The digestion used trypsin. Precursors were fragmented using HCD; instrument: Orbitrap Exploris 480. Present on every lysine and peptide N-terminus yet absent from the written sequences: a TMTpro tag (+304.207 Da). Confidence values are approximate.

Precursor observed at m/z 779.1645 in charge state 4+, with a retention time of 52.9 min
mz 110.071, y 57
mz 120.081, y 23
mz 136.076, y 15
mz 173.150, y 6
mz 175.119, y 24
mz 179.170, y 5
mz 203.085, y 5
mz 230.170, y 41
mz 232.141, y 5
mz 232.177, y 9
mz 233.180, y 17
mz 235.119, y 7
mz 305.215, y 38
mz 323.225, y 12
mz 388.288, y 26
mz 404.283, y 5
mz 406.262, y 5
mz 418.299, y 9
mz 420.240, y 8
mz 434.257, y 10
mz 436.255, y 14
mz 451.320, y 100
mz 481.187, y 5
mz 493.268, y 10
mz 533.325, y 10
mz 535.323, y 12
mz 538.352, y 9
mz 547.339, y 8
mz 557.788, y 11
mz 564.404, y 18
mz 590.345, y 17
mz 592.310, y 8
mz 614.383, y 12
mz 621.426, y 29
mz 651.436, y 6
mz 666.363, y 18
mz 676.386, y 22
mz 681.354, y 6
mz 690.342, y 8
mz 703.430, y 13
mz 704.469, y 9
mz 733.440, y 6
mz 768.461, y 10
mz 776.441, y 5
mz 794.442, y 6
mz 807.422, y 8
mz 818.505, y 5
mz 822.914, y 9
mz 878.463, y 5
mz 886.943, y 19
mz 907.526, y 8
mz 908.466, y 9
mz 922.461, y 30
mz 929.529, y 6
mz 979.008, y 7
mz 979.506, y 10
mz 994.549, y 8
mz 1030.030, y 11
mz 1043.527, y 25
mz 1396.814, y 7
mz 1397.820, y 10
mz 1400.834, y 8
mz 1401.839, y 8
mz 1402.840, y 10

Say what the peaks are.
451.320 (y1 +K) | 564.404 (y2 +L) | 621.426 (y3 +G) | 768.461 (y4 +M[Oxidation]) | 434.257 (b1 +E) | 547.339 (b2 +I) | 676.386 (b3 +E) | 807.422 (b4 +M) | 878.463 (b5 +A) | 690.342 (b9 2+) | 822.914 (b12 2+ +PPA) | 886.943 (b13 2+ +Q) | 922.461 (b14 2+ +A) | 979.008 (b15 2+ +L) | 1043.527 (b16 2+ +E) | 406.262 (a1) | 305.215 (whole tag) | 979.506 (b15 2+ 13C)

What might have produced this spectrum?
EIEMASEERPPAQALEIM[Oxidation]M[Oxidation]GLK
Estimated confidence: confident, 99%
Other contenders: none in contention

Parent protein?
Microtubule-associated protein 4 (MAP4, P27816), residues 225 to 246.

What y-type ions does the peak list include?
y1, y2, y3 and y4.

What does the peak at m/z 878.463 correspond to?
The identity of the m/z 878.463 peak is b5: the first 5 residues (EIEMA), charge 1+.